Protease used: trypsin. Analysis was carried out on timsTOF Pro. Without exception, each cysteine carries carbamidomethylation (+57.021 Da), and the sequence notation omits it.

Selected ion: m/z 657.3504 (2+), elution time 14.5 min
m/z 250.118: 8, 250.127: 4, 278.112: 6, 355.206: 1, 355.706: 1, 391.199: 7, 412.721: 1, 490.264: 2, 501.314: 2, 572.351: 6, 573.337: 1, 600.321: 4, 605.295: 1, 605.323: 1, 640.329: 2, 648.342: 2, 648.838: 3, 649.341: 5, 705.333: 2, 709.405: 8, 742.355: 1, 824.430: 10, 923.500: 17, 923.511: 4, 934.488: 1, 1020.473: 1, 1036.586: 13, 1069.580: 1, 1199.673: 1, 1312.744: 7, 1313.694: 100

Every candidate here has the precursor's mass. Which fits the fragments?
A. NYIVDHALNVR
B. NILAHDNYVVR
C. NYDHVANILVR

A (NYIVDHALNVR).

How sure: 0.99
Ions assigned:
501.314,y4
572.351,y5
709.405,y6
355.206,y6(2+)
824.430,y7
412.721,y7(2+)
923.511,y8
1036.586,y9
1199.673,y10
600.321,y10(2+)
278.112,b2
391.199,b3
490.264,b4
605.295,b5
742.355,b6
250.118,a2
648.342,precursor-H2O(2+)
648.838,precursor-NH3(2+)
1313.694,precursor